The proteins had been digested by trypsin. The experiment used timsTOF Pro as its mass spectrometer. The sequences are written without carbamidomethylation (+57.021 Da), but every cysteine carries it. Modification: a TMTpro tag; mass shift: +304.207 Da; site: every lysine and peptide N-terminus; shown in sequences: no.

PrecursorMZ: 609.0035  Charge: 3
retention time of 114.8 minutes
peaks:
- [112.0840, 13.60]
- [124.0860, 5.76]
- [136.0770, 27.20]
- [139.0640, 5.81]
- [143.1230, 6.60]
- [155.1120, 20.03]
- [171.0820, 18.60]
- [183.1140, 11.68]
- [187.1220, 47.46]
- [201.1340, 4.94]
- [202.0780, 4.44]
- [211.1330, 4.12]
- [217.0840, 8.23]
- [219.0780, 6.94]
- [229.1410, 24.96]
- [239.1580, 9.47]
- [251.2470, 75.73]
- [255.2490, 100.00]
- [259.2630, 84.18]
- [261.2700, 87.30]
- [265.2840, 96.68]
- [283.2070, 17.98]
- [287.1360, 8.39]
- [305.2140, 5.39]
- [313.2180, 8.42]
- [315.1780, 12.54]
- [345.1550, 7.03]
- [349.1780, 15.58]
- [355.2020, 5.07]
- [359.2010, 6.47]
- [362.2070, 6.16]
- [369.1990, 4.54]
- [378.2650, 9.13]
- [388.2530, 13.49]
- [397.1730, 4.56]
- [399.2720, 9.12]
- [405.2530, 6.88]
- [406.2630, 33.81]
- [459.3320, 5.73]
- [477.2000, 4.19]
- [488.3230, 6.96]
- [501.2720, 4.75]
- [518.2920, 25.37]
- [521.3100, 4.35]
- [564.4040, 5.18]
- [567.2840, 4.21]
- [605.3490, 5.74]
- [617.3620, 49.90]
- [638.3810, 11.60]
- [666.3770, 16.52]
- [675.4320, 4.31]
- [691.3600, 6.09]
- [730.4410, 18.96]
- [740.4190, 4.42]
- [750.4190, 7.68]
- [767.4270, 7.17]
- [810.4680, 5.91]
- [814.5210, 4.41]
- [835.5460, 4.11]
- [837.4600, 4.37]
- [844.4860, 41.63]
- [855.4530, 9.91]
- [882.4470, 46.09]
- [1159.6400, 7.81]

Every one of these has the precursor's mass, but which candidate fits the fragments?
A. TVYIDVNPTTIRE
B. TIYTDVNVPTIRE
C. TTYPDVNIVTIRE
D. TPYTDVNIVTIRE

The answer is D. Per candidate, the matched b and y ions number 2 for A, 2 for B, 7 for C and 9 for D.

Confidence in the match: 0.99
Peak labels: Y immonium = 136.08 | y2-NH3 = 287.14 | intact tag = 305.21 | a1 = 378.27 | b1 = 406.26 | int(PYTD) = 477.20 | y4-NH3 = 501.27 | y4 = 518.29 | y5 = 617.36 | a3 = 638.38 | b3 = 666.38 | y6 = 730.44 | b4 = 767.43 | y7 = 844.49 | b5 = 882.45 | y10 = 1159.64